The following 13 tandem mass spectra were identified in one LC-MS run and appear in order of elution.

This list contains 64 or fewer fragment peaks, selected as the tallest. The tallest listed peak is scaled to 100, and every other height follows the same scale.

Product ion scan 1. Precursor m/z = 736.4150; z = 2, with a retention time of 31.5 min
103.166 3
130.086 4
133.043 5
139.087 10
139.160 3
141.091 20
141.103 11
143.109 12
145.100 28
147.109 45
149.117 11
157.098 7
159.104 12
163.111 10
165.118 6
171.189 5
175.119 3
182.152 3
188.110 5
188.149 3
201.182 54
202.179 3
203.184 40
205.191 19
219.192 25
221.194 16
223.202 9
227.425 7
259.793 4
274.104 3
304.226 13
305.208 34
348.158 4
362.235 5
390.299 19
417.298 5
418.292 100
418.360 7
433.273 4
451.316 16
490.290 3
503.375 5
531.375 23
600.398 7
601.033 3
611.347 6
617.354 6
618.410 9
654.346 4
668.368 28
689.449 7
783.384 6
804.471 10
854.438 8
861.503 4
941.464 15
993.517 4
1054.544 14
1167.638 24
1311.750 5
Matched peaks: {"y1": 451.316, "y2": 611.347, "y3": 668.368, "y4": 783.384, "y5": 854.438, "y6": 941.464, "y7": 1054.544, "b1": 418.292, "b2": 531.375, "b3": 618.410, "b4": 689.449, "b5": 804.471, "b6": 861.503, "b3-H2O": 600.398, "a1": 390.299, "int SAN(deam)": 274.104, "C(cam) immonium": 133.043}
Peptide call: (itraq8)-IISAN(deam)GC(cam)K(itraq8)
Assignment confidence: 90%

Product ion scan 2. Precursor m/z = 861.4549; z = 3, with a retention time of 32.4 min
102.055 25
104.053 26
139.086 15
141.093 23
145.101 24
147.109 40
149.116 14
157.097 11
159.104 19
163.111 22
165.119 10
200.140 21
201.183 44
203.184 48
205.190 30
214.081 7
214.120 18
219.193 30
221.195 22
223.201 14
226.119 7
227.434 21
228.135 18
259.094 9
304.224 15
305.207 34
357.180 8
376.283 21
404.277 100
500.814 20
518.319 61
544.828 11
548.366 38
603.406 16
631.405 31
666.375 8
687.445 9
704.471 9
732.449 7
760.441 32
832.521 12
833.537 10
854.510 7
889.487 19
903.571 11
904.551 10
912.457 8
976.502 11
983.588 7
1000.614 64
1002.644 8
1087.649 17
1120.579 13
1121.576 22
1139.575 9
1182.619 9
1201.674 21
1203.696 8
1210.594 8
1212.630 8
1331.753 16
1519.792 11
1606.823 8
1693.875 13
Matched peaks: {"y2": 548.366, "y3": 704.471, "y5": 832.521, "y6": 903.571, "y7": 1000.614, "y7²⁺": 500.814, "y8": 1087.649, "y9": 1201.674, "b1": 404.277, "b2": 518.319, "b3": 631.405, "b4": 760.441, "b5": 889.487, "b6": 976.502, "b8": 1120.579, "y3-NH3": 687.445, "y7-NH3": 983.588, "a1": 376.283, "a3": 603.406, "a4": 732.449, "int NL-CO": 200.140, "int NL": 228.135, "E immonium": 102.055, "M immonium": 104.053, "b8 13C": 1121.576}
Peptide call: (itraq8)-VNLEESSGMENSPAGARPK(itraq8) via the M+1 peak
Assignment confidence: 98%

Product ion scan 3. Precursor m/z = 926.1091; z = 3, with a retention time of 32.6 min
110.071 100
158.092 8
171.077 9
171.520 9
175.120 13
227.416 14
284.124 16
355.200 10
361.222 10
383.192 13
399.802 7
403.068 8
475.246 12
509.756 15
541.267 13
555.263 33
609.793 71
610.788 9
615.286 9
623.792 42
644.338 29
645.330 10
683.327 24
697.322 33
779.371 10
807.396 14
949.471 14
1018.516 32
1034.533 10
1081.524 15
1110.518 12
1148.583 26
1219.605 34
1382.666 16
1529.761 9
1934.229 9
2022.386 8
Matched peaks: {"y1": 175.120, "y3": 361.222, "y6": 644.338, "y7": 807.396, "y9": 1034.533, "y11": 1148.583, "y12": 1219.605, "y13": 1382.666, "y14": 1529.761, "b5": 949.471, "b5²⁺": 475.246, "b6²⁺": 555.263, "b7²⁺": 623.792, "b8²⁺": 697.322, "y1-NH3": 158.092, "y13-NH3²⁺": 683.327, "b7-NH3²⁺": 615.286, "int PGE": 284.124, "int PGEV": 383.192, "H immonium": 110.071}
Peptide call: (itraq8)-TREEEC(cam)HFYAGGQVYPGEVSR via the M+1 peak
Assignment confidence: 99%

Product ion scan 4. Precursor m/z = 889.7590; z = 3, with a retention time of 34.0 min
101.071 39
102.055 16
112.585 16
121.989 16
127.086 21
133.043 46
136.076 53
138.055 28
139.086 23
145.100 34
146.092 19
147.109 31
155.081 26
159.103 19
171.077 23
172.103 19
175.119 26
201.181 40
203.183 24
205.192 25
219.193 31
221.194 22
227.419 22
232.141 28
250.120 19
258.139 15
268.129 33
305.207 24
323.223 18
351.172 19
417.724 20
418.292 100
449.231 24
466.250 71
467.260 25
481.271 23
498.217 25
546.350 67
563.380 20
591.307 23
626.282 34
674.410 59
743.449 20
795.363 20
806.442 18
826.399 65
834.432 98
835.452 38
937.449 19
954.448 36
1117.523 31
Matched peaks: {"y1": 175.119, "y2": 232.141, "y4": 466.250, "y5": 626.282, "y7": 826.399, "y8": 954.448, "y9": 1117.523, "b1": 418.292, "b2": 546.350, "b3": 674.410, "b4": 834.432, "y4-NH3": 449.231, "y8-NH3": 937.449, "a4": 806.442, "Q immonium": 101.071, "E immonium": 102.055, "C(cam) immonium": 133.043, "Y immonium": 136.076}
Peptide call: (itraq8)-IQQC(cam)PSTETAEYQSLC(cam)PHGR via the M+1 peak
Assignment confidence: 99%

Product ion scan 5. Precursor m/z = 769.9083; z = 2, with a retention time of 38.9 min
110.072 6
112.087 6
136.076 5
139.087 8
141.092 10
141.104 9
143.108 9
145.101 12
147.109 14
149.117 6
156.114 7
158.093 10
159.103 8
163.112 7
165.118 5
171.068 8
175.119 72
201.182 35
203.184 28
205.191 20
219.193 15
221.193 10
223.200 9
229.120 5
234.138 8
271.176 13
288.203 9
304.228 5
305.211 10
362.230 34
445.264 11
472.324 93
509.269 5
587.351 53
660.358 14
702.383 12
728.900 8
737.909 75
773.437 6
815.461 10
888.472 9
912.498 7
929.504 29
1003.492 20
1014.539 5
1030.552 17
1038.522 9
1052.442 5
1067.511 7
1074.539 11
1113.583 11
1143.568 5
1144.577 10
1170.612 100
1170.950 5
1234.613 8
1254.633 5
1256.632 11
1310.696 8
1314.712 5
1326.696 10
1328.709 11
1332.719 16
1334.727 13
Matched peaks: {"y1": 175.119, "y2": 288.203, "y4": 472.324, "y5": 587.351, "y6": 702.383, "y7": 815.461, "y8": 929.504, "y9": 1030.552, "b1": 362.230, "b2": 509.269, "y1-NH3": 158.093, "y2-NH3": 271.176, "y10-CH4SO": 1113.583, "b4-CH4SO": 660.358, "b6-CH4SO": 888.472, "b7-CH4SO": 1003.492, "b8-CH4SO": 1074.539, "prec-CH4SO²⁺": 737.909, "R-NH3 immonium": 112.087, "intact tag": 305.211}
Peptide call: (itraq8)-GM(ox)TNIN(deam)DALLR
Assignment confidence: 99%

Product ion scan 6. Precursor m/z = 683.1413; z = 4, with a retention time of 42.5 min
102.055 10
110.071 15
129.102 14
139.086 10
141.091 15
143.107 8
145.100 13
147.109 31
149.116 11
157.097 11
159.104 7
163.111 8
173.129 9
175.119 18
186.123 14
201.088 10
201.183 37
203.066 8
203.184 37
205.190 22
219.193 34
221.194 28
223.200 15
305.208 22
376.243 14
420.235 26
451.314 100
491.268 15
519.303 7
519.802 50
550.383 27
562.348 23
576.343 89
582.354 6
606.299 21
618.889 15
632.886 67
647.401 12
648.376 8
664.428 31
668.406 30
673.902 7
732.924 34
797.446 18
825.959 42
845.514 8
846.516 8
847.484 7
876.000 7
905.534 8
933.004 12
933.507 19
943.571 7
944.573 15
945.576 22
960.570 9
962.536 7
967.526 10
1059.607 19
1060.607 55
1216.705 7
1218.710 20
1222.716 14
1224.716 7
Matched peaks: {"y1": 451.314, "y2": 550.383, "y3": 664.428, "b1": 376.243, "b2": 491.268, "b3": 606.299, "b4²⁺": 519.802, "b5²⁺": 576.343, "b6²⁺": 632.886, "b7²⁺": 668.406, "b8²⁺": 732.924, "b9²⁺": 797.446, "b10²⁺": 825.959, "b12²⁺": 933.004, "y3-NH3": 647.401, "y6-NH3": 962.536, "int GV-CO": 129.102, "int GV": 157.097, "int AE": 201.088, "int DS": 203.066, "E immonium": 102.055, "intact tag": 305.208, "b12²⁺ 13C": 933.507}
Peptide call: (itraq8)-ADDK(itraq8)LIAEEGVDSLNVK(itraq8) via the M+1 peak
Assignment confidence: 99%

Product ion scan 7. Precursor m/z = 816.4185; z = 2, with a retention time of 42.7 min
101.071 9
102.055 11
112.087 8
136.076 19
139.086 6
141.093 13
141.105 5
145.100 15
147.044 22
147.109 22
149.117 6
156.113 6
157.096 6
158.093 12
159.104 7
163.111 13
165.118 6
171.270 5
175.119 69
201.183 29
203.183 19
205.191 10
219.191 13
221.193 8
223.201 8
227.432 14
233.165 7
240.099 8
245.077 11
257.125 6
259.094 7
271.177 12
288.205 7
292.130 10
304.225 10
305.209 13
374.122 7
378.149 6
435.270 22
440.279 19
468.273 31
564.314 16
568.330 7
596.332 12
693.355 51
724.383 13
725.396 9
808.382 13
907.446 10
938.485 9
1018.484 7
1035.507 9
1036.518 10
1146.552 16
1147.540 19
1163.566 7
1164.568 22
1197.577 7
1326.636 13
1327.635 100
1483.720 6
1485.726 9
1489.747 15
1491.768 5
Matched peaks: {"y1": 175.119, "y2": 288.205, "y3": 435.270, "y4": 564.314, "y5": 693.355, "y6": 808.382, "y7": 907.446, "y8": 1035.507, "y9": 1163.566, "b1": 468.273, "b2": 596.332, "b5": 938.485, "y1-NH3": 158.093, "y2-NH3": 271.177, "y8-NH3": 1018.484, "a1": 440.279, "int DE": 245.077, "int QQ": 257.125, "int EE": 259.094, "Q immonium": 101.071, "E immonium": 102.055, "R-NH3 immonium": 112.087, "Y immonium": 136.076, "intact tag": 305.209, "y8 13C": 1036.518, "y9 13C": 1164.568}
Peptide call: (itraq8)-YQQVDEEFLR via the M+1 peak
Assignment confidence: 99%

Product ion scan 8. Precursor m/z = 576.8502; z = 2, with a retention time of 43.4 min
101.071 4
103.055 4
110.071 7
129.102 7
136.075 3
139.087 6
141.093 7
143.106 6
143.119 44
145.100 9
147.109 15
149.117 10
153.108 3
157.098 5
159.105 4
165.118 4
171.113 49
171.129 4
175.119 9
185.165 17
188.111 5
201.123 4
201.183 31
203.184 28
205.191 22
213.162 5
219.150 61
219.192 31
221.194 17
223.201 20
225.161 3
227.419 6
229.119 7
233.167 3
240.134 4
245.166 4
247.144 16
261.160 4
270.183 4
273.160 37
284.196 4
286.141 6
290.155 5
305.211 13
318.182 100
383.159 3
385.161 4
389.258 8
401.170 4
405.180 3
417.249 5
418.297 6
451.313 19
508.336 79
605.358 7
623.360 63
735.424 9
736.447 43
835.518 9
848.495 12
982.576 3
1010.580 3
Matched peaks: {"y1": 451.313, "y2": 508.336, "y3": 623.360, "y4": 736.447, "y5": 835.518, "y6": 982.576, "b2": 171.113, "b3": 318.182, "b4": 417.249, "y3-H2O": 605.358, "a2": 143.119, "int ID-CO": 201.123, "int FV-CO": 219.150, "int ID": 229.119, "int FV": 247.144, "int LF": 261.160, "int IDG": 286.141, "intact tag": 305.211}
Peptide call: GLFVIDGK(itraq8)
Assignment confidence: 99%

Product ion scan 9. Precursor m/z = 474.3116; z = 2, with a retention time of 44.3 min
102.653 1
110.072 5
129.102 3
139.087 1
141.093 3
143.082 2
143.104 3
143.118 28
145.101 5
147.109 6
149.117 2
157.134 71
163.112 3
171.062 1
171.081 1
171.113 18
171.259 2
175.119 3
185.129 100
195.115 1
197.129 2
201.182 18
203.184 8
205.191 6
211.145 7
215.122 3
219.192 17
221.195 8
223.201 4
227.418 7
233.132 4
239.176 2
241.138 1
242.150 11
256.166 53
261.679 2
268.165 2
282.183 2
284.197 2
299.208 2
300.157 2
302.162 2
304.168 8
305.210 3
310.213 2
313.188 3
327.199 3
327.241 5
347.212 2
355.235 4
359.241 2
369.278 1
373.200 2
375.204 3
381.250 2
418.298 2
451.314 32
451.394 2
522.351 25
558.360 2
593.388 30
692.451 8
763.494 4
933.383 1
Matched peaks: {"y1": 451.314, "y2": 522.351, "y3": 593.388, "y4": 692.451, "y5": 763.494, "b2": 185.129, "b3": 256.166, "b4": 355.235, "a2": 157.134, "int AA": 143.082, "int AV-CO": 143.118, "int AV": 171.113, "int AVA": 242.150, "int LAV": 284.197, "intact tag": 305.210}
Peptide call: ALAVAAK(itraq8)
Assignment confidence: 95%

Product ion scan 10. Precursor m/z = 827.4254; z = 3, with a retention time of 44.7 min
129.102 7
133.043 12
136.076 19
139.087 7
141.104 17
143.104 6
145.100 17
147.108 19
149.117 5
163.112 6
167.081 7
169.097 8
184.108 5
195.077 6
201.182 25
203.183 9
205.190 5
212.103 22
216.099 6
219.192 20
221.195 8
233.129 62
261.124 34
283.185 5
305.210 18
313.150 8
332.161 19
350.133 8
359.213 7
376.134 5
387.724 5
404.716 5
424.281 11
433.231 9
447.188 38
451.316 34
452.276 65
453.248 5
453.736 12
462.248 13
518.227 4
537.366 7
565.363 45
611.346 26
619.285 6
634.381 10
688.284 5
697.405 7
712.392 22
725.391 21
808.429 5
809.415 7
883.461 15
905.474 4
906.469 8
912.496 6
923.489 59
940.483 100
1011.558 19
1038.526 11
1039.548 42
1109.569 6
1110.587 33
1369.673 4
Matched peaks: {"y1": 451.316, "y2": 611.346, "y3": 712.392, "y5": 923.489, "y5²⁺": 462.248, "y9": 1369.673, "b1": 452.276, "b2": 565.363, "b3": 725.391, "b5": 883.461, "b6": 940.483, "b7": 1039.548, "b8": 1110.587, "y4-NH3": 809.415, "y4-H2O²⁺": 404.716, "y5-H2O": 905.474, "y5-NH3": 906.469, "y5-NH3²⁺": 453.736, "b4-H2O": 808.429, "a1": 424.281, "a2": 537.366, "a7": 1011.558, "int AP": 169.097, "int PN-CO": 184.108, "int PN": 212.103, "int NT": 216.099, "int PY-CO": 233.129, "int PY": 261.124, "int PNT": 313.150, "int APY": 332.161, "int YAD": 350.133, "int PYAD": 447.188, "C(cam) immonium": 133.043, "Y immonium": 136.076, "intact tag": 305.210}
Peptide call: (itraq8)-FLC(cam)TGGVAPYADPNTC(cam)K(itraq8) via the M+1 peak
Assignment confidence: 99%

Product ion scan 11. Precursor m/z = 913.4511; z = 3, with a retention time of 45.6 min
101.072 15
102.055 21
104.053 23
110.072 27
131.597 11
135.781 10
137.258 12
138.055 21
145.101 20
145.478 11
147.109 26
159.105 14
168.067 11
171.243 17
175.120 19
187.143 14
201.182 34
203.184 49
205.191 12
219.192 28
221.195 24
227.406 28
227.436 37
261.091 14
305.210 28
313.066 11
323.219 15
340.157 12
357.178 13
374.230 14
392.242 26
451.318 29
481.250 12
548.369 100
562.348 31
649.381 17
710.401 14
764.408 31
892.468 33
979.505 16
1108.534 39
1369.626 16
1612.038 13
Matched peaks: {"y1": 451.318, "y2": 548.369, "b1": 392.242, "b3": 562.348, "b4": 649.381, "b5": 764.408, "b6": 892.468, "b7": 979.505, "b8": 1108.534, "int LQD": 357.178, "Q immonium": 101.072, "E immonium": 102.055, "M immonium": 104.053, "intact tag": 305.210}
Peptide call: (itraq8)-SVASN(deam)QSEMEFSTLQDMPK(itraq8)
Assignment confidence: 99%

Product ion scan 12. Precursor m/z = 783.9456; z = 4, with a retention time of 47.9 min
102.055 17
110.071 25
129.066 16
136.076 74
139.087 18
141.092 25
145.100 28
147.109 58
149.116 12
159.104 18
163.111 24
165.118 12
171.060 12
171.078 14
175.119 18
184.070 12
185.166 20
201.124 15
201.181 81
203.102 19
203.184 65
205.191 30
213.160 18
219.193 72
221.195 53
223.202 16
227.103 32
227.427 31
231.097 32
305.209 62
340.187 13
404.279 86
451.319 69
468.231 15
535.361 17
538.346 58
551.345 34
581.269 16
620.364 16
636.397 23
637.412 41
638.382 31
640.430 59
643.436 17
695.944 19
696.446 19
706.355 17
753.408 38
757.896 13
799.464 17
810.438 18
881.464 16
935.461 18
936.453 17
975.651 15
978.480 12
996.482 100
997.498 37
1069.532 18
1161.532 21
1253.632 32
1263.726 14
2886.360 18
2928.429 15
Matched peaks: {"y1": 451.319, "y2": 538.346, "y3": 637.412, "y4²⁺": 535.361, "y6²⁺": 640.430, "b1": 404.279, "b2": 551.345, "b3": 638.382, "b4": 753.408, "b5": 810.438, "b6": 881.464, "b7": 996.482, "b10": 1253.632, "y7-NH3²⁺": 695.944, "b3-H2O": 620.364, "b7-H2O": 978.480, "E immonium": 102.055, "intact tag": 305.209, "y7-NH3²⁺ 13C": 696.446}
Peptide call: (itraq8)-VFSN(deam)GADLSGITEEQPLK(itraq8)VSK(itraq8)
Assignment confidence: 99%

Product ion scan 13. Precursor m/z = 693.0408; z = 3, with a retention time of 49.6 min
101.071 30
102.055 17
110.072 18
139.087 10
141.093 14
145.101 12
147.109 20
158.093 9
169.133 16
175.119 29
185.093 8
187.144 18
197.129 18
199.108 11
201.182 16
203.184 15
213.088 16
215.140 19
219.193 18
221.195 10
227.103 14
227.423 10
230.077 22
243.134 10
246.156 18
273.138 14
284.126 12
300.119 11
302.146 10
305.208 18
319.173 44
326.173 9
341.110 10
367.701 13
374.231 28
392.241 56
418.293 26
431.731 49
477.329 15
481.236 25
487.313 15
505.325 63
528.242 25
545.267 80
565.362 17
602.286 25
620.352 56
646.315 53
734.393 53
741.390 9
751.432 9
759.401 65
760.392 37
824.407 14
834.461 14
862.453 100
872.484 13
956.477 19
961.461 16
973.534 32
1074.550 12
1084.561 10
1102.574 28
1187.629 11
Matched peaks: {"y1": 175.119, "y3": 319.173, "y5": 545.267, "y5²⁺": 273.138, "y6": 646.315, "y7": 759.401, "y8": 872.484, "y9": 973.534, "y10": 1102.574, "b1": 392.241, "b2": 505.325, "b3": 620.352, "b4": 734.393, "b5": 862.453, "y1-NH3": 158.093, "y3-NH3": 302.146, "y5-NH3": 528.242, "y7-H2O": 741.390, "y10-H2O": 1084.561, "b2-H2O": 487.313, "b8-H2O": 1187.629, "a2": 477.329, "a5": 834.461, "int TL-CO": 187.144, "int TL-H2O": 197.129, "int TP": 199.108, "int TL": 215.140, "int PE": 227.103, "int N(deam)N": 230.077, "int IE": 243.134, "int PEG": 284.126, "Q immonium": 101.071, "E immonium": 102.055}
Peptide call: (itraq8)-SLN(deam)NQIETLLTPEGSR
Assignment confidence: 95%

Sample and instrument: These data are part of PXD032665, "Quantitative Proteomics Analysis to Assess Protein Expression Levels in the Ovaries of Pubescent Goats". Sample: Capra hircus. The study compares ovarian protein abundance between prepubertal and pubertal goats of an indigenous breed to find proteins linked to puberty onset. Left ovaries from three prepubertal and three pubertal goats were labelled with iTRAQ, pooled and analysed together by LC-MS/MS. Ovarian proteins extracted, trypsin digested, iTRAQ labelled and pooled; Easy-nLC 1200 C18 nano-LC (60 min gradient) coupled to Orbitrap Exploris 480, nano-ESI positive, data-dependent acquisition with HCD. Conditions of this sample: strain: Anhui white goat; material: ovary; itraq mix: prepubertal and pubertal ovaries. Digested with trypsin.